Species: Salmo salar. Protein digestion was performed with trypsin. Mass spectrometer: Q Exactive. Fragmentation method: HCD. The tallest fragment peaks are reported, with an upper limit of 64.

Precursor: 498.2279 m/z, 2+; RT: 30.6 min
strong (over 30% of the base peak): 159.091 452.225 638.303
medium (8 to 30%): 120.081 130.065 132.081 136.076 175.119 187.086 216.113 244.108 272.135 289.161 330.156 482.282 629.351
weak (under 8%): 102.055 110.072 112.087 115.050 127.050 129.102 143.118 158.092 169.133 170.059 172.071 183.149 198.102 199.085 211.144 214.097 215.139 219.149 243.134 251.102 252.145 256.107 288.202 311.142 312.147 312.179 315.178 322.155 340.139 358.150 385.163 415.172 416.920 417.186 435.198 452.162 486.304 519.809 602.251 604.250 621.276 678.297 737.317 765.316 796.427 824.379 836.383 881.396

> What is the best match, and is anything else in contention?
GGGWWYNR
ID confidence: very strong, 99%

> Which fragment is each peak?
immonium R-NH3	112.09
b2	115.05
immonium Y	136.08
y1-NH3	158.09
immonium W	159.09
b3	172.07
y1	175.12
int. GW-CO	216.11
int. GW	244.11
y2-NH3	272.14
y2	289.16
y4-NH3²⁺	311.14
a4	330.16
b4-H2O	340.14
b4	358.15
y3-NH3	435.20
y3	452.23
y4-NH3	621.28
y4	638.30
y5	824.38
y6	881.40

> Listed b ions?
b2, b3 and b4.

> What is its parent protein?
Fibrinogen beta chain (LOC106578170, A0A1S3NAJ7), residues 424 to 431 (shared; other genes: 1).

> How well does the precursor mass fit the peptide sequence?
With a calculated m/z of 498.2278, the error comes to +0.3 ppm.

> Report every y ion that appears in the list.
y1, y2, y3, y4, y5 and y6.